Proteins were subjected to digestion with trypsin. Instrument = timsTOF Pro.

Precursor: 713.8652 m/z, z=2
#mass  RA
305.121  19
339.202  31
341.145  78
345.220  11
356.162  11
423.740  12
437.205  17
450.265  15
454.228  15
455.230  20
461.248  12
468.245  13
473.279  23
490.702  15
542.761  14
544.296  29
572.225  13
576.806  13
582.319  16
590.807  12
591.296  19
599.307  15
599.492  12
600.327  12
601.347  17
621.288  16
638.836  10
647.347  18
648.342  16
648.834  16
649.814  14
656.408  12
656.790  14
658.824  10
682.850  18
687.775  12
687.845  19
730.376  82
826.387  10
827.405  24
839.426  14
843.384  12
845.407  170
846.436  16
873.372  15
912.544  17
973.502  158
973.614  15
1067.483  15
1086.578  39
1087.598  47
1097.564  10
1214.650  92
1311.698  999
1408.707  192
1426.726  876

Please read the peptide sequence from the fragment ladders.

Precursor neutral mass is 1425.716 Da (m/z 713.8652, charge state 2+).

y series (read from the C-terminus; start 19.018, water plus a proton):
y 345.220: +326.202 = a gap (residues unknown)
y 473.279: +128.059 = Q
y 601.347: +128.068 = Q
y 730.376: +129.029 = E
y 845.407: +115.031 = D
y 973.502: +128.095 = K
y 1086.578: +113.076 = L/I
y 1214.650: +128.072 = Q
y 1311.698: +97.048 = P
Beyond the last y ion, up to the whole peptide (MH+): 115.03 = D

b series, N-terminal end first, starting from the mass of a proton (1.007):
b 341.145: +340.138 = a gap (residues unknown)
b 454.228: +113.083 = L/I
b 582.319: +128.091 = K
b 826.387: +244.068 = possibly D + E

What the steps support is DPQLKDEQQ(326.202 Da); they leave the rest open. Leu and Ile weigh the same, so both are written L.

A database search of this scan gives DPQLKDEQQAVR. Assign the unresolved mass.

AVR weighs 326.207, for the gap of 326.202.
Its calculated mass is 1425.721 Da, and the precursor gives 1425.716.

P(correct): 99%
Explained peaks:
m/z 345.220: y3
m/z 473.279: y4
m/z 601.347: y5
m/z 730.376: y6
m/z 845.407: y7
m/z 973.502: y8
m/z 1086.578: y9
m/z 1214.650: y10
m/z 1311.698: y11
m/z 341.145: b3
m/z 454.228: b4
m/z 582.319: b5
m/z 826.387: b7
m/z 827.405: y7-H2O
m/z 599.307: y10-NH3(2+)
m/z 647.347: y11-H2O(2+)
m/z 437.205: b4-NH3
m/z 1426.726: precursor
m/z 339.202: int PQL